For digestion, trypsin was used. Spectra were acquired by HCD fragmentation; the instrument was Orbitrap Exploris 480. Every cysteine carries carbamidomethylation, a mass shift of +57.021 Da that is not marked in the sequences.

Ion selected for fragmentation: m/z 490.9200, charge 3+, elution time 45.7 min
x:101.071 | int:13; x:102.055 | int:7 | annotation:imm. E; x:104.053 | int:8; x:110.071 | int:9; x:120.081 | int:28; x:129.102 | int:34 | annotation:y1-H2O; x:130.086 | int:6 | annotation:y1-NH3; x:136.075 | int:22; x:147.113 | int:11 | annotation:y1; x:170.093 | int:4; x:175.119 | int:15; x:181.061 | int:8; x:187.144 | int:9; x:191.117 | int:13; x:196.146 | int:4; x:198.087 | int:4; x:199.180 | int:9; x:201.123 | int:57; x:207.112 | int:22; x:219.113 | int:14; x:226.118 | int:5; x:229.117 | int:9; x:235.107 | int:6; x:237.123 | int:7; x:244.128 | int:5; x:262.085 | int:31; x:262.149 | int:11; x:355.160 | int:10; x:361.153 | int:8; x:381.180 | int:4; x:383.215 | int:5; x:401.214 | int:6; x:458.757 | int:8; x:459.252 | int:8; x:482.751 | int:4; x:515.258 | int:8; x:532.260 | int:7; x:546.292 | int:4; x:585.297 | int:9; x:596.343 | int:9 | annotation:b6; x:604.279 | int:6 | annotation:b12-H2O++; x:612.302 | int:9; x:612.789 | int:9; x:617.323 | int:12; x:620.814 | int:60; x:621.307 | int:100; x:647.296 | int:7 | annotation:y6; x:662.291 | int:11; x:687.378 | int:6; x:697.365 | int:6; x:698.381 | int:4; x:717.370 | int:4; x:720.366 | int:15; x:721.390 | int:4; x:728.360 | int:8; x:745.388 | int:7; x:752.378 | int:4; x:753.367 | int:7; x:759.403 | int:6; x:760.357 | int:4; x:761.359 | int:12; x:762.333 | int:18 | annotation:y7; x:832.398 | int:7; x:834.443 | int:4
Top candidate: KLPGAEIDDDGNVK (90%)
Monoisotopic mass: 1469.7362 Da | Error: +1.3 ppm | Share of listed intensity explained: 12% | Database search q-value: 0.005 | Stretches of unproven order: K1-E6, D9-V13
Probable second peptide in the scan: FAVM[+15.9949]NPER, charge 2, m/z 490.24; its peaks: 175.119 [y1]; 219.113 [b2]; 401.214 [y3]; 515.258 [y4]; 662.291 [y5]; 761.359 [y6]; 832.398 [y7]